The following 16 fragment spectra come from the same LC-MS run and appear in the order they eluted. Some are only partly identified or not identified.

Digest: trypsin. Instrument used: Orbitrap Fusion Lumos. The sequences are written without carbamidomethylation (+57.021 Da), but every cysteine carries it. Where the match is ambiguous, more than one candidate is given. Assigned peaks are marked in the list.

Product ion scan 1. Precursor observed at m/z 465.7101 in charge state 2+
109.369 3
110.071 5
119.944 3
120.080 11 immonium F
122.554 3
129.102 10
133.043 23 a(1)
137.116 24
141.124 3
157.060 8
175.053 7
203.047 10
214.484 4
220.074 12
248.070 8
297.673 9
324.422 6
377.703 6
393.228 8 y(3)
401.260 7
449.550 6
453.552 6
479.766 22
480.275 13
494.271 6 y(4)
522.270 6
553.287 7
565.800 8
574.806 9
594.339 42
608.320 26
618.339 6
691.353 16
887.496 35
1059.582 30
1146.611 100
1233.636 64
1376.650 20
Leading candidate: CFETFAR
Confidence in the match: 0.90
Other possibilities: none in contention
PTMs: only the fixed ones | Precursor error: -1.0 ppm | Intensity explained: 8%

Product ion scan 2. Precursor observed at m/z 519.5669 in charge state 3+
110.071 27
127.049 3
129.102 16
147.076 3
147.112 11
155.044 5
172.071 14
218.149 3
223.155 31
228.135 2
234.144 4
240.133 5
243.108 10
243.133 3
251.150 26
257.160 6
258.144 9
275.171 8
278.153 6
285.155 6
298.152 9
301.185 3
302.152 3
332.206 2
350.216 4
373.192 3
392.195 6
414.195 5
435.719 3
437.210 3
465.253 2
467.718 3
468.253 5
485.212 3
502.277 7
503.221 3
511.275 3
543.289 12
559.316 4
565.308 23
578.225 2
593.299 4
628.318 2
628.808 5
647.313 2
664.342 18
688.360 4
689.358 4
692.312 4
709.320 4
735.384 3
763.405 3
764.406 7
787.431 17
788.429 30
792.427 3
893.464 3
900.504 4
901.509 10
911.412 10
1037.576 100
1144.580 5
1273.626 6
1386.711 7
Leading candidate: not identified

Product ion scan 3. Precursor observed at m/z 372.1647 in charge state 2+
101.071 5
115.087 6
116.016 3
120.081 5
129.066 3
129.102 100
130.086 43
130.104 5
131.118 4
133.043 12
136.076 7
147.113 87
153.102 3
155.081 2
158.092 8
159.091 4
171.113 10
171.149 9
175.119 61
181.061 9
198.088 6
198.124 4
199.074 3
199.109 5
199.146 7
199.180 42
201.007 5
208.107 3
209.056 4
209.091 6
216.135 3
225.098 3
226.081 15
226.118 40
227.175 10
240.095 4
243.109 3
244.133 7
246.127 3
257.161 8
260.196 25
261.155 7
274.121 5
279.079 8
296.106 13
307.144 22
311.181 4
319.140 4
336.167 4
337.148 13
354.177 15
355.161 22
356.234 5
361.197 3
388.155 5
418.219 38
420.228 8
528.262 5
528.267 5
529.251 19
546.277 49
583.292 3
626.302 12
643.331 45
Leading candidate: none found

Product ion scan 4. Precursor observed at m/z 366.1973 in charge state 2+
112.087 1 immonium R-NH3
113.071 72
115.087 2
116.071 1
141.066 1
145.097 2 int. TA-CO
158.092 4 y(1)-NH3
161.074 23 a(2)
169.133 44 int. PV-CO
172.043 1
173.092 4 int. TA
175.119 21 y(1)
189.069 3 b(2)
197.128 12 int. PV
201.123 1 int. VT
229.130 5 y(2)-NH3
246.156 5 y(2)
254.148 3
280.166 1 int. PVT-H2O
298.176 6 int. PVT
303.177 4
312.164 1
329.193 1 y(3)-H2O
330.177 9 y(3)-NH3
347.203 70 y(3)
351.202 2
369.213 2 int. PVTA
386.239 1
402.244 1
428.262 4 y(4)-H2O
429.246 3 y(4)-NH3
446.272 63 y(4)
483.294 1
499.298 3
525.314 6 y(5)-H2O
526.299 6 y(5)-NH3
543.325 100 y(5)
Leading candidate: GMPVTAR
Confidence in the match: 0.90
Other possibilities: none in contention
PTMs: none | Precursor error: +0.6 ppm | Intensity explained: 81%

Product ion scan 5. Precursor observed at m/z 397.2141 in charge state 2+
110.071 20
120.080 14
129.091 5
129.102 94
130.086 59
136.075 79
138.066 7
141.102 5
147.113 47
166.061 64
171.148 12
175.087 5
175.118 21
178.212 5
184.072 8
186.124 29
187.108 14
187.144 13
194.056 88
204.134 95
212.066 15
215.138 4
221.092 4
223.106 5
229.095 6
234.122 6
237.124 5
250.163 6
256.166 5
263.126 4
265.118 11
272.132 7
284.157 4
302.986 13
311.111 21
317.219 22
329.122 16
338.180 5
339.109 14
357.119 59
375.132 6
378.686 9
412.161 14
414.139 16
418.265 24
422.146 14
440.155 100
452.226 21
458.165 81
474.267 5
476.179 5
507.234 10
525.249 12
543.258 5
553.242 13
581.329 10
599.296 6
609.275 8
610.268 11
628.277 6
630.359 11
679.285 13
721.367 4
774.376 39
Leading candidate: not identified

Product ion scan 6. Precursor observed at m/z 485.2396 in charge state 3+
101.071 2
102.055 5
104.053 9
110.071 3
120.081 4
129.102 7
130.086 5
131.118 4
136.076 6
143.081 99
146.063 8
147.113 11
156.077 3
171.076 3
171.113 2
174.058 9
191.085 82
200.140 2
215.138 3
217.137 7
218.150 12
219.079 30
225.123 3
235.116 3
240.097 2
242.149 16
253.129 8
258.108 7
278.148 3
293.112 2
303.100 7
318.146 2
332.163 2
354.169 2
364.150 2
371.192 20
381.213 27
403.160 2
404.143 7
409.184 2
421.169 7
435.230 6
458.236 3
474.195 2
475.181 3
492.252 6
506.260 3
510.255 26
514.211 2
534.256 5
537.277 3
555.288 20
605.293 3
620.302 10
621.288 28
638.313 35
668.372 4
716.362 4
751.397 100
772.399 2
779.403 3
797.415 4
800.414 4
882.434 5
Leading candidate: unassigned

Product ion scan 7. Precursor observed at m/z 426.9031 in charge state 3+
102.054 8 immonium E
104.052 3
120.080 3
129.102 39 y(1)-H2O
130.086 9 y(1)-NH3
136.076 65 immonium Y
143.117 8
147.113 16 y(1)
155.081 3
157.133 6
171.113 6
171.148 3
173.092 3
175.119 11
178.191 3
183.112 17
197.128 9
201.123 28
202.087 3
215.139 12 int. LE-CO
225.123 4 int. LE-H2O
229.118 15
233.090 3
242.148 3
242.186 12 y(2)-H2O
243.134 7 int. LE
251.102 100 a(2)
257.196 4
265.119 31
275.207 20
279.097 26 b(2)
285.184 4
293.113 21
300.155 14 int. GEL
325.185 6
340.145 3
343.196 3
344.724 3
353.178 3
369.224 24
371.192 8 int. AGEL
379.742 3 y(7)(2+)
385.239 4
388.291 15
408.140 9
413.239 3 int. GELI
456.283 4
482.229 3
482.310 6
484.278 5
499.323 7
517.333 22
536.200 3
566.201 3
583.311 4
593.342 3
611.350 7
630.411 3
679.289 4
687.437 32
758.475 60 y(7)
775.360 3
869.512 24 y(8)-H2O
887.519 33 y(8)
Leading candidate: DYLEKAGELIK
Confidence in the match: 0.55
Other possibilities: none in contention

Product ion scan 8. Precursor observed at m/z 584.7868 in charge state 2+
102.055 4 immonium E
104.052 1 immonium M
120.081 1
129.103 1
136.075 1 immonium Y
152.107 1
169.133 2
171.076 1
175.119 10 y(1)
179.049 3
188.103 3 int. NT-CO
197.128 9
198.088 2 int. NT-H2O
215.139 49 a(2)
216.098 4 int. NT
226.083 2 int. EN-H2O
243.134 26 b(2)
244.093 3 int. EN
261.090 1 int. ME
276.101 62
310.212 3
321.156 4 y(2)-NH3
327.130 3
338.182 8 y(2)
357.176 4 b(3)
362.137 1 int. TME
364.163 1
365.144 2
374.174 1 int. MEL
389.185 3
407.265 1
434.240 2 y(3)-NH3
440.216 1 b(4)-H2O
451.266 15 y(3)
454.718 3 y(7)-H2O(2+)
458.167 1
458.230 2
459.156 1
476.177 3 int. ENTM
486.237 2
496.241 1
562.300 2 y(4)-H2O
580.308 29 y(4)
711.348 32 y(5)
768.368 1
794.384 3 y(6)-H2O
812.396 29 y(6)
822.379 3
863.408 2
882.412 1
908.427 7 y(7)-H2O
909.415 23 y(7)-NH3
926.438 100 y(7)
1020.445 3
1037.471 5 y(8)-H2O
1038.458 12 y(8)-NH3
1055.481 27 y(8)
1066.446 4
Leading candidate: LENTMELYR
Confidence in the match: 0.99
Other possibilities: none in contention
PTMs: none | Precursor error: -0.3 ppm | Intensity explained: 79%

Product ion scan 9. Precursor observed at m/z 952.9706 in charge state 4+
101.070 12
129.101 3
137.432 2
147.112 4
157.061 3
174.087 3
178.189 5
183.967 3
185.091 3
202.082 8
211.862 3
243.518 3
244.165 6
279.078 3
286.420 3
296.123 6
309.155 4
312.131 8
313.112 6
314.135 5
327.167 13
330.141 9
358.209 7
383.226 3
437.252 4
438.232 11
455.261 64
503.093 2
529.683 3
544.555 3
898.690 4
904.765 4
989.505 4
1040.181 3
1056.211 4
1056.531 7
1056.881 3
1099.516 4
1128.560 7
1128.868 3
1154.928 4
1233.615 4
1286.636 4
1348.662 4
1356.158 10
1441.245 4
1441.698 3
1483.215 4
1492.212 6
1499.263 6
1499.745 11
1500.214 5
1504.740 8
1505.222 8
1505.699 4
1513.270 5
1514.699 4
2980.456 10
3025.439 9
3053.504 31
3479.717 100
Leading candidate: unassigned

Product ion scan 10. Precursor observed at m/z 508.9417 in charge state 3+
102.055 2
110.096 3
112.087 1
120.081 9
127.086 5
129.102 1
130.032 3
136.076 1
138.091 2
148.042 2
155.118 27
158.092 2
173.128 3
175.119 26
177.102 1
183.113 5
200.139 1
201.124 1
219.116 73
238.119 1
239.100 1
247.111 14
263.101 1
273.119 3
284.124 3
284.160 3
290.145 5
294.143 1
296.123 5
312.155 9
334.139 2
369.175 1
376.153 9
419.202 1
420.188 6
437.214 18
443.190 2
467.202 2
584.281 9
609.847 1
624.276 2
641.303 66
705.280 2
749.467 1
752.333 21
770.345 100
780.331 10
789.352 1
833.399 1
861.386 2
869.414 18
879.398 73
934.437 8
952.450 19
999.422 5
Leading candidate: none found

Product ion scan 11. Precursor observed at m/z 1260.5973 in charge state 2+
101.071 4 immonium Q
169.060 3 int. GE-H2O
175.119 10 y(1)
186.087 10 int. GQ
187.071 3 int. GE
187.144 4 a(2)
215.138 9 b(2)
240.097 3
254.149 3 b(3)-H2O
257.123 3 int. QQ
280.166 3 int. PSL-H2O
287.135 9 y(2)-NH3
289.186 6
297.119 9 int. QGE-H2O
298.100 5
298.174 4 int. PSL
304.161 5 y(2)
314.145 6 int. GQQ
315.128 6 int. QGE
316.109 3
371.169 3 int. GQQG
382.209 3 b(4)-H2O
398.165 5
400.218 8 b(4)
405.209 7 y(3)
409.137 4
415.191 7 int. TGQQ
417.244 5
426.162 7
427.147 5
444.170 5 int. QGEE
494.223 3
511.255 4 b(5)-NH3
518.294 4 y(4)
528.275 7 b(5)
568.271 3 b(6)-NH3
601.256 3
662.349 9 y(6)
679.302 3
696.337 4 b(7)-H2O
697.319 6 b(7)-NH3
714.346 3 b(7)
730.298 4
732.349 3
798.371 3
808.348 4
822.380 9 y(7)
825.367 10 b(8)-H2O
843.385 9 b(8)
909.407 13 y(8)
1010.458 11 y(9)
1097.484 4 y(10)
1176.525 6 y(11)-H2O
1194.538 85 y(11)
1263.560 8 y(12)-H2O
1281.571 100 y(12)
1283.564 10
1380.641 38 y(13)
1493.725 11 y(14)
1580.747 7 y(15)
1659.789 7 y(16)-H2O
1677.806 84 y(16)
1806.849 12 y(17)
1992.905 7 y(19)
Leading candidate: LTGQQGEEPSLVSPSTSCGSLTER
Confidence in the match: 0.99
Other possibilities: none in contention
PTMs: only the fixed ones | Precursor error: -0.4 ppm | Intensity explained: 88%

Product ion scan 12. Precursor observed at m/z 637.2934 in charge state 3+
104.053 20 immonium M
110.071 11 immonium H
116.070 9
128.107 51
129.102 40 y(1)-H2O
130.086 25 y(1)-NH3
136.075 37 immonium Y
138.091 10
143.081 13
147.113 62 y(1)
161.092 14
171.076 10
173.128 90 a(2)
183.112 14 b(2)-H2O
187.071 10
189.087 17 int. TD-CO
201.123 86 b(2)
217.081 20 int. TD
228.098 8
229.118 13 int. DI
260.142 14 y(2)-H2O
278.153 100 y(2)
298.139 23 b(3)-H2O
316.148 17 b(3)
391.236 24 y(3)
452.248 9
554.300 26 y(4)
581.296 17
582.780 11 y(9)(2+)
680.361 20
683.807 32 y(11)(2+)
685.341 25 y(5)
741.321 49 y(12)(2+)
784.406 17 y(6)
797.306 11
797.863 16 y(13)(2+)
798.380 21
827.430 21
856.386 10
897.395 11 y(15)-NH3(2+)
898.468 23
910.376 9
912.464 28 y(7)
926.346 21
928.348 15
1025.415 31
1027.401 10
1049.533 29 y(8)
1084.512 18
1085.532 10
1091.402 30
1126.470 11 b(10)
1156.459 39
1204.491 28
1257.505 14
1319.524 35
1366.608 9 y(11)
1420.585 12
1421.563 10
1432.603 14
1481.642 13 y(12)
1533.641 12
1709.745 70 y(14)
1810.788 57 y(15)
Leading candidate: VTDIDSDDHQVMYIMK
Confidence in the match: 0.99
Other possibilities: none in contention
PTMs: none | Precursor error: -0.7 ppm | Intensity explained: 64%

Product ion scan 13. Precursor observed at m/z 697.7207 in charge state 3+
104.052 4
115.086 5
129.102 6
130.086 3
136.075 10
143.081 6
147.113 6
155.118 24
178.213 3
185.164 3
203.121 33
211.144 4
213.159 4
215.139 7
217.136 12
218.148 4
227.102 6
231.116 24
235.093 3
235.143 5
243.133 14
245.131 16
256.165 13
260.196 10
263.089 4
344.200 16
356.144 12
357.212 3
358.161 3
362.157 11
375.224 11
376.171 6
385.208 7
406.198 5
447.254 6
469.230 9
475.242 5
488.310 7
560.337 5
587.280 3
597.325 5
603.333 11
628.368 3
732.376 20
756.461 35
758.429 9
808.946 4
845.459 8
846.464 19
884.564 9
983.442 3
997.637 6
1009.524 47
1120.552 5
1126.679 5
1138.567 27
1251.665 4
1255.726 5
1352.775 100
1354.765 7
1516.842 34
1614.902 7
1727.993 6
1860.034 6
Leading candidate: no confident match

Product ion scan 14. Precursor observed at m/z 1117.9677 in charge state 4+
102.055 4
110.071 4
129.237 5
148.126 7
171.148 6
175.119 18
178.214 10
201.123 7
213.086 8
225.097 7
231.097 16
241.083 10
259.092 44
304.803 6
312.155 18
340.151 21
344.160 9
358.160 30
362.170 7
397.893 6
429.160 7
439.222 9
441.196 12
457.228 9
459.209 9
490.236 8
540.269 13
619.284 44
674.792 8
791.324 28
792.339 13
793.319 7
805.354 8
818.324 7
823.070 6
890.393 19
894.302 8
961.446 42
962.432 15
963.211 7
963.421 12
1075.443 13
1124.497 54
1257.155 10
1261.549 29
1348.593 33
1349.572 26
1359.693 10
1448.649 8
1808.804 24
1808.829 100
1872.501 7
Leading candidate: no peptide assigned

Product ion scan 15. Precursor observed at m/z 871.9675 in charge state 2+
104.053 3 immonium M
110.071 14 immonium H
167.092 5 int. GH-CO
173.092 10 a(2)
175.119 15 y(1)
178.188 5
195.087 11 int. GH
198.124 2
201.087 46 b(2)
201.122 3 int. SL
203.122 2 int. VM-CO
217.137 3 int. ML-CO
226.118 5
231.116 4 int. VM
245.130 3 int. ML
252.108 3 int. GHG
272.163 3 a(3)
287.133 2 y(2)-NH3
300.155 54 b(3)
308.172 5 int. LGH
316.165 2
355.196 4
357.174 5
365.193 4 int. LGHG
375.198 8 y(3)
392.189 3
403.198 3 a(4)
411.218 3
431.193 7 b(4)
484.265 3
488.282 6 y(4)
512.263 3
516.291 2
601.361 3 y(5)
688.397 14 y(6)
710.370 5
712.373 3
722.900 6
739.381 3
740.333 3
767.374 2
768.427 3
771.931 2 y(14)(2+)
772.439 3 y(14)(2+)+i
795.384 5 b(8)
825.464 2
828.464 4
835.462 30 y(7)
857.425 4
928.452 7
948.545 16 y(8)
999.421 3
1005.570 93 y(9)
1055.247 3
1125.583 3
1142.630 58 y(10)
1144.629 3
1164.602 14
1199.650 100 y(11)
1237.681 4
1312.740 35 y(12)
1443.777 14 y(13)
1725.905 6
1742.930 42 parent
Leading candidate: AEVMLGHGLFSLLAER
Confidence in the match: 0.99
Other possibilities: none in contention
PTMs: none | Precursor error: +1.1 ppm | Intensity explained: 85%

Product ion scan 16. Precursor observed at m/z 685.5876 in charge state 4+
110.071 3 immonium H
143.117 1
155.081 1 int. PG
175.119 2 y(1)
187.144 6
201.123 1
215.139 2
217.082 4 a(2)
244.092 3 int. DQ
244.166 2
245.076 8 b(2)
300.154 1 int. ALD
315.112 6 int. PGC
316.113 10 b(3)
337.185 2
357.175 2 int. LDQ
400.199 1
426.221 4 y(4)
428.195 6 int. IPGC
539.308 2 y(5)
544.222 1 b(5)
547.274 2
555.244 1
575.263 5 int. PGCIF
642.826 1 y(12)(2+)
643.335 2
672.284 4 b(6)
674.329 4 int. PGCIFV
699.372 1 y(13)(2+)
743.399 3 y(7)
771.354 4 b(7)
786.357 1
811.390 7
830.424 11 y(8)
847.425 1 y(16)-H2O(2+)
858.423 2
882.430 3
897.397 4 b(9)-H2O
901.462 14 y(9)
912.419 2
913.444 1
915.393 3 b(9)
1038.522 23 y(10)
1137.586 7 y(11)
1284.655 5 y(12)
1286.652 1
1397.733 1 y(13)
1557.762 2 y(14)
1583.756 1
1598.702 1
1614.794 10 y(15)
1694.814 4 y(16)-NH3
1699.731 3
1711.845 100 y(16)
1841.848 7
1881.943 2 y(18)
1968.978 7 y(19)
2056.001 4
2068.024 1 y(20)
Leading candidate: DEALDQVSGIPGCIFVHASGFIGGHR
Confidence in the match: 0.99
Other possibilities: none in contention
PTMs: only the fixed ones | Precursor error: -0.8 ppm | Intensity explained: 83%